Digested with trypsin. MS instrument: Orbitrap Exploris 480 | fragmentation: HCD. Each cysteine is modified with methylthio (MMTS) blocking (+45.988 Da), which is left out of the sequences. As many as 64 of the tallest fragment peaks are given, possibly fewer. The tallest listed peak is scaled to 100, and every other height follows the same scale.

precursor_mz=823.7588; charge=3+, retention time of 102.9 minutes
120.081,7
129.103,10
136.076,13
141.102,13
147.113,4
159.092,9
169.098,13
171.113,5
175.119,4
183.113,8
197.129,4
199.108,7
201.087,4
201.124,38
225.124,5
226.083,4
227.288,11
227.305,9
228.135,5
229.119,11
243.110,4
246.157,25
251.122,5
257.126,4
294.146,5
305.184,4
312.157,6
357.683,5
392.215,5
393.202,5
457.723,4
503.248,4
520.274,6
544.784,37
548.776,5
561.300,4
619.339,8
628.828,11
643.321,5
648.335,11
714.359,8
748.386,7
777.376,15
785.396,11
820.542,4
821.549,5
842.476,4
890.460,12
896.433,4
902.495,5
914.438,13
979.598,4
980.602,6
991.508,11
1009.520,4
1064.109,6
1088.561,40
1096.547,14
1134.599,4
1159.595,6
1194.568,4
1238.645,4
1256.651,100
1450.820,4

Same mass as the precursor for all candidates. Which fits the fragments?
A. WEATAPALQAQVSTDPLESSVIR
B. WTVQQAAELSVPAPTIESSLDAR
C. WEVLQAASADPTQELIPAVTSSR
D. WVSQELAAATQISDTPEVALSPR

Option B. Match counts for b and y ions: 1 for A, 16 for B, 1 for C and 1 for D.

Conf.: 99%
Labelled peaks:
int PA-CO: 141.102
immonium W: 159.092
int PA: 169.098
int PT-CO: 171.113
y1: 175.119
int TV-H2O: 183.113
int VP: 197.129
int PT: 199.108
int AE: 201.087
int TV: 201.124
int VQ: 228.135
int LD: 229.119
y2: 246.157
int QQ: 257.126
y10++: 544.784
y5: 561.300
y12++: 628.828
b5: 643.321
y6: 648.335
b6: 714.359
y7: 777.376
b7: 785.396
y8: 890.460
b8-H2O: 896.433
b8: 914.438
y9: 991.508
b9-H2O: 1009.520
y10: 1088.561
b10-H2O: 1096.547
y11: 1159.595
y12-H2O: 1238.645
y12: 1256.651